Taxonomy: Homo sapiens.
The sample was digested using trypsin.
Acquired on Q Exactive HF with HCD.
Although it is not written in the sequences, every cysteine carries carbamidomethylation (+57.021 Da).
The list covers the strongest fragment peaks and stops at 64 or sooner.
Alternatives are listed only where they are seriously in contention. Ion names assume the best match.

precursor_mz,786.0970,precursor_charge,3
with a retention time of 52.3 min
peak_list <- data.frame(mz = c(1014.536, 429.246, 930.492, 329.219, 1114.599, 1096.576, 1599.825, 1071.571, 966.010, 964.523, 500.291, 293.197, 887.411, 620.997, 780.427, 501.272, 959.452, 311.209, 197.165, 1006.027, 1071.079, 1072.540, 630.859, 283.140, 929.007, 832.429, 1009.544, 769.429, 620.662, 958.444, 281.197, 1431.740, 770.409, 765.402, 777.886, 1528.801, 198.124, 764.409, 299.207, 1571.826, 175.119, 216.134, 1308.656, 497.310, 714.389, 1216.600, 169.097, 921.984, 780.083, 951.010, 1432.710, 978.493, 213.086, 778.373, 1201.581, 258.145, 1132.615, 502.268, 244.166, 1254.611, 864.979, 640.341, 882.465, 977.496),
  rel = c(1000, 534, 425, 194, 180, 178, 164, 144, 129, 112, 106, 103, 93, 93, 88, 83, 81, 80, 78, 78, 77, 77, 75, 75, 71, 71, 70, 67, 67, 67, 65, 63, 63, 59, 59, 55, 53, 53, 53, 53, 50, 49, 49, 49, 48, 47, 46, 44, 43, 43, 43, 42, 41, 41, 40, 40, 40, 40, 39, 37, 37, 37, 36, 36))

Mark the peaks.
ion	m/z
y4	429.246
y11	1009.544
y12	1096.576
y14	1308.656
y17^2	832.429
y19^2	930.492
y20^2	966.010
y21^2	1014.536
y22^2	1071.079
y23^2	1114.599
b2	216.134
b3	329.219
b5	497.310
b12^2	630.859
b18^2	864.979
b19^2	929.007
b20^2	964.523
y2-NH3	258.145
y19-NH3^2	921.984
y21-NH3^2	1006.027
b2-H2O	198.124
b3-H2O	311.209
b14-NH3^2	714.389
prec-NH3^3	780.427
PA internal	169.097
PD internal	213.086
PGQ internal	283.140
y22^2 M+1	1071.571

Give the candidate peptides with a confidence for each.
KSLPAPVAQRPDSPGGGLQAPGQK - almost certain

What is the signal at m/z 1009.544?
Assignment for m/z 1009.544: y11, i.e. the last 11 residues (PGGGLQAPGQK), charge 1+.